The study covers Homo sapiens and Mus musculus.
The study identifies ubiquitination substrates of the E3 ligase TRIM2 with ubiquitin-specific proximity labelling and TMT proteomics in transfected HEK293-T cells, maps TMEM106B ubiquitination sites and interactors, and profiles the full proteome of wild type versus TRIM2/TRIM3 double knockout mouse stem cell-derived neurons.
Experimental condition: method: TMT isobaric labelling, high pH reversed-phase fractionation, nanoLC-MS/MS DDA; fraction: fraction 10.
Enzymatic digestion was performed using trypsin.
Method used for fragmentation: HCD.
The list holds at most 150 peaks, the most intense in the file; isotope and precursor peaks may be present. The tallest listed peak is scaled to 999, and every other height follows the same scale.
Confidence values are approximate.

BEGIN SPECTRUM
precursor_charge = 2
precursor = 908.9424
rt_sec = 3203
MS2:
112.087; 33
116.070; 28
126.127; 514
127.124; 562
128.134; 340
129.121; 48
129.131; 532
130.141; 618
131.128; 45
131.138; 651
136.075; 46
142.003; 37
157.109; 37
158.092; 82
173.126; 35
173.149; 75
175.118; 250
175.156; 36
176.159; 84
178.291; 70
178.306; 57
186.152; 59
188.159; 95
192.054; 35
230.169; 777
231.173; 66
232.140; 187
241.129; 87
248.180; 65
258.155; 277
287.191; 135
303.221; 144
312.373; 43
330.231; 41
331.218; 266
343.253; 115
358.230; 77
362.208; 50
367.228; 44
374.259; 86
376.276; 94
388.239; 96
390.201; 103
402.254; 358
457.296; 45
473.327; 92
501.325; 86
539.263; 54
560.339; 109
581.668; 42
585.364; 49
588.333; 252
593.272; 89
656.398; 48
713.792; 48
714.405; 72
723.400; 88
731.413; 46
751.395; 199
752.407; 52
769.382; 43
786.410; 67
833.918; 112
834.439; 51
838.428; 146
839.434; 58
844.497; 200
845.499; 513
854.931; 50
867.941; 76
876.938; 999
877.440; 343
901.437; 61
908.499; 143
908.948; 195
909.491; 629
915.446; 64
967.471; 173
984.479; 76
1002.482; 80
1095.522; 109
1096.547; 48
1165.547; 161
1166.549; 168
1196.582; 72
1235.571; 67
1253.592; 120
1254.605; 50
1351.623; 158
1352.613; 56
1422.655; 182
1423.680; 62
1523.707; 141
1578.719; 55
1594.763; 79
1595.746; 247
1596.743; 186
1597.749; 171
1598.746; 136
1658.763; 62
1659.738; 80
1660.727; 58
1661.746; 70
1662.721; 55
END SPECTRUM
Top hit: (tmt)-TAWYSEQASLEM(ox)R
ID confidence: 0.99
Other candidates: -
Modifications: a TMT 6/10/11-plex tag on the N-terminus and oxidation on M12 | Chemical formula: C76[13C]4H122N19[15N]O26S | Mass error: +2.1 ppm | Bond coverage: 9 of 12 | Neutral mass: 1815.870 Da
Interpreted peaks: 175.118 y1, 331.218 b1, 402.254 b2, 588.333 b3, 751.395 b4, 838.428 b5, 967.471 b6, 1095.522 b7, 1253.592 b9, 157.109 y1-H2O, 158.092 y1-NH3, 258.155 y2-CH4SO, 786.410 y7-CH4SO, 915.446 y8-CH4SO, 1002.482 y9-CH4SO, 1165.547 y10-CH4SO, 1351.623 y11-CH4SO, 1422.655 y12-CH4SO, 303.221 a1, 374.259 a2, 560.339 a3, 723.400 a4, 876.938 precursor-CH4SO 2+, 112.087 Imm-R-NH3, 136.075 Imm-Y, 230.169 whole tag, 126.127 reporter, 127.124 reporter, 128.134 reporter, 129.131 reporter, 130.141 reporter, 131.138 reporter, 231.173 whole tag iso1, 839.434 b5 iso1, 877.440 precursor-CH4SO 2+ iso1, 1166.549 y10-CH4SO iso1, 1254.605 b9 iso1